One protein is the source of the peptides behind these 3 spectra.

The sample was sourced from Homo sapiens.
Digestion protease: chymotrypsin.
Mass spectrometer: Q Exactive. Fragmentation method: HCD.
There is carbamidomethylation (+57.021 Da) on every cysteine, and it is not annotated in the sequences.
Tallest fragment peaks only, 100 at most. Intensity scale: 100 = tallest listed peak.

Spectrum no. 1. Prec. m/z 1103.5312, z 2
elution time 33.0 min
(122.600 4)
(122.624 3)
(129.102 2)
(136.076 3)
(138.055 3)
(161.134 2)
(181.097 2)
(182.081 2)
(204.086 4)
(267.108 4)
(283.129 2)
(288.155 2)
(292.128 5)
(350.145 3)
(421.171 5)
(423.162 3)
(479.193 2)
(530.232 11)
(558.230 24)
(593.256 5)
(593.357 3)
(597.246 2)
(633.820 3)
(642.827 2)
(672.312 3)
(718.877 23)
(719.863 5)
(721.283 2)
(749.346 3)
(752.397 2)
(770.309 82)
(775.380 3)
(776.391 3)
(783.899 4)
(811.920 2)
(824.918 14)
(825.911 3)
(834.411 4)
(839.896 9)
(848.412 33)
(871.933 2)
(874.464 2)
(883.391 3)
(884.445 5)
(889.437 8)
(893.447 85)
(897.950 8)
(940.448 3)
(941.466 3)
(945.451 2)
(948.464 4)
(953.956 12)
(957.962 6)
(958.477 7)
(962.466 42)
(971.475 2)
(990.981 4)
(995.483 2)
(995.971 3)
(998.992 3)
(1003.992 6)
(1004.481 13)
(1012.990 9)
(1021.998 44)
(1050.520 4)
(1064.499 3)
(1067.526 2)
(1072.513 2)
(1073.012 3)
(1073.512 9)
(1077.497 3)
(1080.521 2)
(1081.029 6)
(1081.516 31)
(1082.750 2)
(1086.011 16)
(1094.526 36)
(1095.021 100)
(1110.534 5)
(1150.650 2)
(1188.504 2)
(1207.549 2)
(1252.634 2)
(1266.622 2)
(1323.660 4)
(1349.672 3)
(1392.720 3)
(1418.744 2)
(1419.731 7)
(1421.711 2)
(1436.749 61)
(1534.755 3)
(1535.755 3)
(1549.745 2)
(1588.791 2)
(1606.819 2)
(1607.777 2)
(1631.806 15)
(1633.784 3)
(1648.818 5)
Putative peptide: YQEHPDLARRTAQEVETY - 99%
Assigned peaks:
mz,ion
136.076,imm(Y)
182.081,y1
267.108,EH internal
283.129,y2
292.128,b2
350.145,HPD internal
421.171,b3
530.232,a4
558.230,b4
633.820,b10++
718.877,y12++
719.863,b12++
770.309,b6
775.380,b13-NH3++
776.391,y13++
783.899,b13++
824.918,y14++
839.896,b14-NH3++
848.412,b14++
883.391,b7
884.445,y15-H2O++
889.437,b15-NH3++
893.447,y15++
897.950,b15++
953.956,b16-NH3++
957.962,y16++
962.466,b16++
1003.992,b17-H2O++
1004.481,b17-NH3++
1012.990,b17++
1021.998,y17++
1094.526,parent-H2O++
1095.021,parent-NH3++
1110.534,b9
1252.634,y10
1266.622,b10
1323.660,y11
1349.672,b11-H2O
1418.744,y12-H2O
1419.731,y12-NH3
1436.749,y12
1534.755,y13-NH3
1535.755,y13-NH3 isotope
1549.745,b13-NH3
1631.806,y14-NH3
1648.818,y14

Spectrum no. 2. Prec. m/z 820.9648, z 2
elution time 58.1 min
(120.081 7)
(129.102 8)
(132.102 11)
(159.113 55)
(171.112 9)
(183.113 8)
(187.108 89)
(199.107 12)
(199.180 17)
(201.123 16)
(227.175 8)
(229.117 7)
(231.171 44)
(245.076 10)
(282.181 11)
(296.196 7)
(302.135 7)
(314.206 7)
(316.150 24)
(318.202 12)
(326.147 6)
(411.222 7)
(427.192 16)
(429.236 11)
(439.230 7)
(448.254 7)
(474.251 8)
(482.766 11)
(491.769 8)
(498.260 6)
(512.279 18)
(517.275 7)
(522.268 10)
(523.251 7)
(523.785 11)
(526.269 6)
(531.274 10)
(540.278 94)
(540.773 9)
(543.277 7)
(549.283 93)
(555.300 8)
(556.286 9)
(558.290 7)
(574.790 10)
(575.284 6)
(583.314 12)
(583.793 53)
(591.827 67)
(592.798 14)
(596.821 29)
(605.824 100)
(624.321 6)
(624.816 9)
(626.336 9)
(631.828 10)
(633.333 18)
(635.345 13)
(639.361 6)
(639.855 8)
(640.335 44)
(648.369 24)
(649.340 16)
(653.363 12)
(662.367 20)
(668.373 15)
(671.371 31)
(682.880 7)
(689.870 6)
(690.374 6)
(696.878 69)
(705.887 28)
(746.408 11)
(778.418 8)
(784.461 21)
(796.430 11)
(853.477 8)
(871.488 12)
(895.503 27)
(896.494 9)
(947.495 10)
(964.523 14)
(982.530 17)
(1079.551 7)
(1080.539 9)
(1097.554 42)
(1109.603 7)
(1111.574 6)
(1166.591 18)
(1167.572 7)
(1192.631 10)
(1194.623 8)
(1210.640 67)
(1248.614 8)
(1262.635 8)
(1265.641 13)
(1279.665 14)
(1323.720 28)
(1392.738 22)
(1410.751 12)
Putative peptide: TPNNIKQVSDLISVL - 99%
Assigned peaks:
mz,ion
132.102,y1
159.113,VS-CO internal
171.112,a2
183.113,IS-H2O internal
187.108,VS internal
199.107,b2
199.180,LI-CO internal
201.123,IS internal
227.175,LI internal
229.117,DL internal
231.171,y2
296.196,LIS-H2O internal
302.135,VSD internal
314.206,LIS internal
316.150,SDL internal
318.202,y3
326.147,PNN internal
427.192,b4
429.236,SDLI internal
439.230,PNNI internal
448.254,b8++
482.766,b9-H2O++
491.769,b9++
512.279,a5
522.268,b5-H2O
523.251,b5-NH3
540.278,b5
540.773,b10-NH3++
549.283,b10++
596.821,b11-H2O++
605.824,b11++
653.363,b12-H2O++
662.367,b12++
668.373,b6
696.878,b13-H2O++
705.887,b13++
746.408,b14-H2O++
778.418,b7-H2O
796.430,b7
895.503,b8
964.523,b9-H2O
982.530,b9
1079.551,b10-H2O
1080.539,b10-NH3
1097.554,b10
1192.631,b11-H2O
1210.640,b11
1323.720,b12
1392.738,b13-H2O
1410.751,b13

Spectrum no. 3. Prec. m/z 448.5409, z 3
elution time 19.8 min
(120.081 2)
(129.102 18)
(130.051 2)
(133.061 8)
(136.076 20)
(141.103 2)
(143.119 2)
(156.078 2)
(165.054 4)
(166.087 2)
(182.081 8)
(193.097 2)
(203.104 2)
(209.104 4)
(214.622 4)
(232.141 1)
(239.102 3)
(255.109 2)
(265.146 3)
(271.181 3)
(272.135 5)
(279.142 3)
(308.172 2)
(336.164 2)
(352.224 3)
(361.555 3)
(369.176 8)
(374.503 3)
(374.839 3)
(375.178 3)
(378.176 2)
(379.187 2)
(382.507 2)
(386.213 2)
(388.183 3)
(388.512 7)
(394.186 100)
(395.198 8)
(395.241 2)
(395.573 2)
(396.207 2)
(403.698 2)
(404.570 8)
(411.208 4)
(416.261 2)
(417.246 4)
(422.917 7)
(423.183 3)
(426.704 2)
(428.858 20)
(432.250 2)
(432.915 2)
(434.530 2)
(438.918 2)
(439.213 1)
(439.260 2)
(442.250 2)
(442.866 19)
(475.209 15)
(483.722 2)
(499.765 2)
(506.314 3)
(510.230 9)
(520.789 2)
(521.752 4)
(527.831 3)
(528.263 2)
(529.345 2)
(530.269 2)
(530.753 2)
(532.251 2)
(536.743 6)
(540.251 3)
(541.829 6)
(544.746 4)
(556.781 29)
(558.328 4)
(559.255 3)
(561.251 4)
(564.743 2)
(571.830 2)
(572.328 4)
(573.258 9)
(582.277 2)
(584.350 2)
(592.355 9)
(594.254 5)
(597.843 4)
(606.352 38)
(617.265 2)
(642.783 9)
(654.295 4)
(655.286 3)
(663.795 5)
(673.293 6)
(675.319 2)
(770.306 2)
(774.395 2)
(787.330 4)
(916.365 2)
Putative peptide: RDRENYDRGY - 99%
Assigned peaks:
mz,ion
136.076,imm(Y)
182.081,y1
214.622,b3++
239.102,y2
255.109,b2-NH3
272.135,b2
279.142,b4++
336.164,b5++
378.176,y3-NH3
411.208,b3-NH3
442.866,parent-NH3+++
475.209,b7++
510.230,y4
536.743,y8++
540.251,b4-NH3
544.746,b8-NH3++
573.258,b9-NH3++
594.254,y9++
654.295,b5-NH3
655.286,y5-H2O
673.293,y5
770.306,y6-NH3
787.330,y6

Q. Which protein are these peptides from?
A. Probable ATP-dependent RNA helicase DDX5 (DDX5, P17844).

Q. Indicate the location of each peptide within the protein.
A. YQEHPDLARRTAQEVETY (59-76), TPNNIKQVSDLISVL (446-460), RDRENYDRGY (509-518).

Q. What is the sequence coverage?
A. 43 of 614 residues (7%).